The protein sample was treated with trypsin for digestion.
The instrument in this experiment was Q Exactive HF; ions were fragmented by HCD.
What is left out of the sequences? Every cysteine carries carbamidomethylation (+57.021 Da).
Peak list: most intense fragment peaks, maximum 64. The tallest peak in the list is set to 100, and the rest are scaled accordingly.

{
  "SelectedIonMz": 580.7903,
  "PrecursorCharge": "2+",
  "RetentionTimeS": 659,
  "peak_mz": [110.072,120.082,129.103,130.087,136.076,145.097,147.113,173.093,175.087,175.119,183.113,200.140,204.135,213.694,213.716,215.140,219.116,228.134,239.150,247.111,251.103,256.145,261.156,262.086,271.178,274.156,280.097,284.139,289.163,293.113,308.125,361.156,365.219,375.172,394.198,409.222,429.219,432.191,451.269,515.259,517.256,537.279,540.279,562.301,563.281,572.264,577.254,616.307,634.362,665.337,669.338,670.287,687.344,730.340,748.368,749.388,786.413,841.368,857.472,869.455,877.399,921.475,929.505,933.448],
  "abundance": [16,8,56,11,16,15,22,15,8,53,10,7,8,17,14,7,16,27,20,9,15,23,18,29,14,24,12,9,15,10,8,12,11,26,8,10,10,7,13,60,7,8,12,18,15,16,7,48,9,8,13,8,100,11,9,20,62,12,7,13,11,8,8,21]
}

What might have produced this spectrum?
INM(+15.99)VATPENR [confident]

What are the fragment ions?
175.119 -> y(1) | 200.140 -> a(2) | 228.134 -> b(2) | 289.163 -> y(2) | 361.156 -> int(NM(+15.99)V) | 375.172 -> b(3) | 432.191 -> int(NM(+15.99)VA) | 515.259 -> y(4) | 616.307 -> y(5) | 669.338 -> y(6)-H2O | 687.344 -> y(6) | 786.413 -> y(7) | 869.455 -> y(8)-CH4SO | 933.448 -> y(8)

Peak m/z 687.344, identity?
At m/z 687.344: y(6), corresponding to the last 6 residues (ATPENR), charge 1+.

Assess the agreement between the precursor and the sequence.
Referenced to the computed m/z of 580.7901, the error is +0.4 ppm.

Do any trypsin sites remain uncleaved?
There are none.

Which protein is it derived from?
chitinase (chia.1, Q7ZVF1), residues 108 to 117.